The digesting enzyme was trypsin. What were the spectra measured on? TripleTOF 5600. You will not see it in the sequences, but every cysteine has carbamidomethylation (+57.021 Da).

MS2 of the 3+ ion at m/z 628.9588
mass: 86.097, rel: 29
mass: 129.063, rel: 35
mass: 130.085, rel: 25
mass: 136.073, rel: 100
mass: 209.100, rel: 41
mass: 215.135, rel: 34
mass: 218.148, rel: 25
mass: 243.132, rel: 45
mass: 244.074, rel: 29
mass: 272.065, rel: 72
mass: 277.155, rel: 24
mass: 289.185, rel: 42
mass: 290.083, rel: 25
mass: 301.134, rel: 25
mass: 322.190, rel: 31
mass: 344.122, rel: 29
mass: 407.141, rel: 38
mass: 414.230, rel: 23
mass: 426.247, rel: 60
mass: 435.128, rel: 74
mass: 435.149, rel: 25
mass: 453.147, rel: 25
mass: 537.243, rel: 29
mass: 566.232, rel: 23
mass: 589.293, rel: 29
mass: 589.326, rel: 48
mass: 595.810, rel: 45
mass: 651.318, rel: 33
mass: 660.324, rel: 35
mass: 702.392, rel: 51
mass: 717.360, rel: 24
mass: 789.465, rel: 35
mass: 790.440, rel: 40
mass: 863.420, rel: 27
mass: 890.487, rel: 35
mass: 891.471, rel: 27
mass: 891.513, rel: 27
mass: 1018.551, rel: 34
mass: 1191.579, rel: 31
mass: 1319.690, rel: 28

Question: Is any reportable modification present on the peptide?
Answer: The answer is no.

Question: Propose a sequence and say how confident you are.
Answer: ECYLEGDQTSLYHAAK 0.99

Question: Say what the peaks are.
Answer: {"imm(L/I)": 86.10, "y1-NH3": 130.09, "imm(Y)": 136.07, "y2": 218.15, "b2-H2O": 272.07, "internal YL": 277.16, "y3": 289.19, "b2": 290.08, "internal YH": 301.13, "y4": 426.25, "b3-H2O": 435.13, "b3": 453.15, "b4": 566.23, "y12-H2O 2+": 651.32, "y12 2+": 660.32, "y6": 702.39, "y8": 890.49, "y9": 1018.55}